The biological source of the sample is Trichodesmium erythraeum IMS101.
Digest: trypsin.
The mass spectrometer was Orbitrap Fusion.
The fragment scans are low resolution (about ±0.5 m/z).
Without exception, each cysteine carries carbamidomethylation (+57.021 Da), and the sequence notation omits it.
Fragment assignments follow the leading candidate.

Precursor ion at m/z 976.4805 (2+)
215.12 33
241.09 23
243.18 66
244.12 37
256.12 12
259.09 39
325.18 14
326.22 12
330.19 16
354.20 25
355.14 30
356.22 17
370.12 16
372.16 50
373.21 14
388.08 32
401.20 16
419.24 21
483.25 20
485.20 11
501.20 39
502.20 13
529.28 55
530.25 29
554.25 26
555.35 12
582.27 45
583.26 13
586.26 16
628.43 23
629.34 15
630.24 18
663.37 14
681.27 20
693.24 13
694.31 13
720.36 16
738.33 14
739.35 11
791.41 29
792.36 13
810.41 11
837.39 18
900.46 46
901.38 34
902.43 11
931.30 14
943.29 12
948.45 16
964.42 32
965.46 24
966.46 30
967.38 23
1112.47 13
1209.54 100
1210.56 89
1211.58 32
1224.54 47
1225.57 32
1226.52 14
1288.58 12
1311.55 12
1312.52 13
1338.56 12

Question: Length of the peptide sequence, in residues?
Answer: Its length is 17 residues.

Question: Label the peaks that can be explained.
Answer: 373.21 is y3 +EPK, 529.28 is y5 +GV, 628.43 is y6 +V, 791.41 is y7 +Y, 1112.47 is y10 +GTY, 1209.54 is y11 +P, 1338.56 is y12 +E, 243.18 is b2 +IE, 372.16 is b3 +E, 501.20 is b4 +E, 354.20 is b3-H2O, 483.25 is b4-H2O, 215.12 is a2, 586.26 is a5, 355.14 is y3-H2O or b3-NH3, 502.20 is b4 iso1, 792.36 is y7 iso1, 1210.56 is y11 iso1

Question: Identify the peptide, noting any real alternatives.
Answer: IEEELEPGTYYVGVEPK
Conf.: confident
Other possibilities: none found

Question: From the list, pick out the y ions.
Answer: y3, y5, y6, y7, y10, y11 and y12.

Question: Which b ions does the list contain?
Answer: b2, b3 and b4.